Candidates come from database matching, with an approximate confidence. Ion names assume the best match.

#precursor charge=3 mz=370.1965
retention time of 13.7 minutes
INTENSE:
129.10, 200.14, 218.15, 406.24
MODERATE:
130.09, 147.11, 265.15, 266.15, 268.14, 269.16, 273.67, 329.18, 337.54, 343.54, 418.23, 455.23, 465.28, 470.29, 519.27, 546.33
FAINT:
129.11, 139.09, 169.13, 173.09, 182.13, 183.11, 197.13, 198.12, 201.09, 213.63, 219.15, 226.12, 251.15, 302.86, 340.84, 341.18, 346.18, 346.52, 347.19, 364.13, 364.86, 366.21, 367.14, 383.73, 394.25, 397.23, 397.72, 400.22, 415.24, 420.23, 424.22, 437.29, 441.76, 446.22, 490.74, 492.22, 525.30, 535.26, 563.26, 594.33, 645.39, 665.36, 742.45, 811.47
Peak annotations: 129.10 = y1-H2O, 406.24 = y8-H3PO4 2+, 218.15 = y2, 200.14 = b2, 418.23 = y4, 337.54 = precursor-H3PO4 3+, 546.33 = y5, 470.29 = y9-H3PO4 2+, 147.11 = y1, 130.09 = y1-NH3, 465.28 = b5-H3PO4, 273.67 = y5 2+, 269.16 = b3-H3PO4, 265.15 = y5-NH3 2+, 519.27 = y9 2+, 455.23 = y8 2+, 329.18 = y3-H2O, 201.09 = int AE, 742.45 = y7, 811.47 = y8-H3PO4, 169.13 = int PV-CO, 397.23 = b8-H3PO4 2+, 367.14 = b3, 183.11 = b2-NH3, 364.13 = int S[Phospho]PV, 346.52 = y9 3+, 400.22 = y4-H2O, 446.22 = b8 2+, 535.26 = a5, 347.19 = y3, 173.09 = int AE-CO, 182.13 = b2-H2O, 366.21 = b4-H3PO4, 525.30 = int PVKAE, 197.13 = int PV, 645.39 = y6, 563.26 = b5, 492.22 = int KS[Phospho]PV, 346.18 = b6 2+
Candidate: AKS[Phospho]PVKAEAK
Confidence: 99%
Elemental formula: C45H82N13O17P | Calculated mass: 1107.5689 Da | Mass error: -1.1 ppm | Intensity explained: 84% | Backbone bonds with an ion: 9 of 9 | From protein: Neurofilament heavy polypeptide (NEFH, P12036) | Species: Homo sapiens | Residues the ladder does not order: none

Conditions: Sample species: Homo sapiens. Conditions of this sample: material: brain tissue, entorhinal cortex; clinical group: Alzheimer's disease (Braak stage III-IV); extract: Fe(III)-IMAC phosphopeptide enrichment. Digested with trypsin. Spectra were acquired by HCD fragmentation; the instrument was Q Exactive HF.